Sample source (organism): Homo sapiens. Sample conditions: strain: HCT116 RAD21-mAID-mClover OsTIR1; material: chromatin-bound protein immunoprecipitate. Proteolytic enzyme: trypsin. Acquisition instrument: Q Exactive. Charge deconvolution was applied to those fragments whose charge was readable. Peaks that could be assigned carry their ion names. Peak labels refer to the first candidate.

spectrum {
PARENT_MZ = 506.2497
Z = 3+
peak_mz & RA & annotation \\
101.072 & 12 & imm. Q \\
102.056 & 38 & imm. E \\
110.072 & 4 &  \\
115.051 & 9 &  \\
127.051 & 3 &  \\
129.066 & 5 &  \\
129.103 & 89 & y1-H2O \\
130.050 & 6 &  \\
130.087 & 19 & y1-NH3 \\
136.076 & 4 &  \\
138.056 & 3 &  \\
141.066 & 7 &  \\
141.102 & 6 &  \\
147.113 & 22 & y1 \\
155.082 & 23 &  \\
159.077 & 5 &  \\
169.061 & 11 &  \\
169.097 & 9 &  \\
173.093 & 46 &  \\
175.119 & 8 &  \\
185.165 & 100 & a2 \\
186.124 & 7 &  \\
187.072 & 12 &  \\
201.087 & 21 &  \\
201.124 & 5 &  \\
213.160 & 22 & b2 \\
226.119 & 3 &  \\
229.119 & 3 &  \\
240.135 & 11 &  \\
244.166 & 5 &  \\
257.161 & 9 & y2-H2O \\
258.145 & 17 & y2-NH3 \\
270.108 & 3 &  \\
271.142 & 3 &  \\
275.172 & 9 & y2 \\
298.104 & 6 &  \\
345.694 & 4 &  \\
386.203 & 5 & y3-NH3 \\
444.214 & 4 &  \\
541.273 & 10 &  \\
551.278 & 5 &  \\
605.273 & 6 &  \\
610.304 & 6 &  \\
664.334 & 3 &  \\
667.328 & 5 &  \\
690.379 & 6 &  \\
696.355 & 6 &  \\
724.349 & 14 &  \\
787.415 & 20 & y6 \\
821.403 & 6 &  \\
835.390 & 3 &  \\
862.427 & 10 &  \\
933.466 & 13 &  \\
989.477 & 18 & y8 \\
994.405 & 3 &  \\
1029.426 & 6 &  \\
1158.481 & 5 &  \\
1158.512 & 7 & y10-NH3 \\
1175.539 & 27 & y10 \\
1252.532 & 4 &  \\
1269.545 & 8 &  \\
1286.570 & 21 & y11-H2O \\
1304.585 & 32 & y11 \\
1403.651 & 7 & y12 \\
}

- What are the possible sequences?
  LVEGESDNRNQQK
Certainty: 99%
Could also be: -

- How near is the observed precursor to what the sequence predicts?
  Compared with the calculated m/z (506.2499), the error amounts to -0.3 ppm.